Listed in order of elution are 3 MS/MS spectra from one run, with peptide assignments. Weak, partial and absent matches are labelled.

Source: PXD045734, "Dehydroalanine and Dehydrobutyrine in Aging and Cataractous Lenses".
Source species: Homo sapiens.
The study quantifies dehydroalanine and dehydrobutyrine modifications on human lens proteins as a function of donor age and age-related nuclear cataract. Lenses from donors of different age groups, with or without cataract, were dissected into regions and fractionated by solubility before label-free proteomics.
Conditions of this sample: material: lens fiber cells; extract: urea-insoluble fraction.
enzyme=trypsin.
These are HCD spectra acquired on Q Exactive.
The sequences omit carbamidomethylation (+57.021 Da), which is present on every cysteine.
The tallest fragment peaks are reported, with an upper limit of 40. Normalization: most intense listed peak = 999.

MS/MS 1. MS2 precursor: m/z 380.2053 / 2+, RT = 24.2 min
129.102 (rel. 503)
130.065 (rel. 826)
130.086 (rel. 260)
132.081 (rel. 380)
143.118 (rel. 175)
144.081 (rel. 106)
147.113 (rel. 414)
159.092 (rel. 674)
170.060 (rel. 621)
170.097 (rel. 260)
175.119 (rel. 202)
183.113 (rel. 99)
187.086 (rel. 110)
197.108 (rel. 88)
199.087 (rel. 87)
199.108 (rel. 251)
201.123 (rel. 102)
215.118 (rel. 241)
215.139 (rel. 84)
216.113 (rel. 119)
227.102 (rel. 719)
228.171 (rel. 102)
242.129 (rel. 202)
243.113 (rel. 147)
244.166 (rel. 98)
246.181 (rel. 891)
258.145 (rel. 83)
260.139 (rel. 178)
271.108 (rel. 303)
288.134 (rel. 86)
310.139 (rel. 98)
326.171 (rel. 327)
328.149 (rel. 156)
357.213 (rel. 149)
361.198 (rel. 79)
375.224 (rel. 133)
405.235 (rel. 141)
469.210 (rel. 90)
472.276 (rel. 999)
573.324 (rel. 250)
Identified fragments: none
Match: no peptide assigned

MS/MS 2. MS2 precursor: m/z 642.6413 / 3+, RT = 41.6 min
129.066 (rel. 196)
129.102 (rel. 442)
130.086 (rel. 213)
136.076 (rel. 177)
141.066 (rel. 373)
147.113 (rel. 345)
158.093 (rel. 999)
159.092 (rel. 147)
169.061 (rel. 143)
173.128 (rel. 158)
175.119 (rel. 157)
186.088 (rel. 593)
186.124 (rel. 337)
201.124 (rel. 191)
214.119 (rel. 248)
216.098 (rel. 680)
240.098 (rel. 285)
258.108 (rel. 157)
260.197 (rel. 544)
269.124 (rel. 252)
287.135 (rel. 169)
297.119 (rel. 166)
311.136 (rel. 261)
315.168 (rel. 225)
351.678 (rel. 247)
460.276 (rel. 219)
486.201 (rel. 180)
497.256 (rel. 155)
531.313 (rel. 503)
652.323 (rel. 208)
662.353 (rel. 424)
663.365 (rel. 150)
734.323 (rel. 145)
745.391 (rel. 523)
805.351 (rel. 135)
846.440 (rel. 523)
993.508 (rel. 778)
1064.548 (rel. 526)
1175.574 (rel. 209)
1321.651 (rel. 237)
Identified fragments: none
Match: no peptide assigned

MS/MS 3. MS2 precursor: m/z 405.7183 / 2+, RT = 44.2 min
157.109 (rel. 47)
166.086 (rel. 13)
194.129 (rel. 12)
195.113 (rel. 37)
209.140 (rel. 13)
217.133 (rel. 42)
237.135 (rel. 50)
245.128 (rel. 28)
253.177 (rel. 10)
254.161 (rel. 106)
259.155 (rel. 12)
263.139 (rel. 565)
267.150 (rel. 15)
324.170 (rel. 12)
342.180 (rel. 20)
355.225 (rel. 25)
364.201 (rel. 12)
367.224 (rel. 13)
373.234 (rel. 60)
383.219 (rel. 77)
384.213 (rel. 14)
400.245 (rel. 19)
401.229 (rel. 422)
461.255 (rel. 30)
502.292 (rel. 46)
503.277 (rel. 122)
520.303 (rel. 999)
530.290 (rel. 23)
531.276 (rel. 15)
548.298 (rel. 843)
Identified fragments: none
Match: no peptide assigned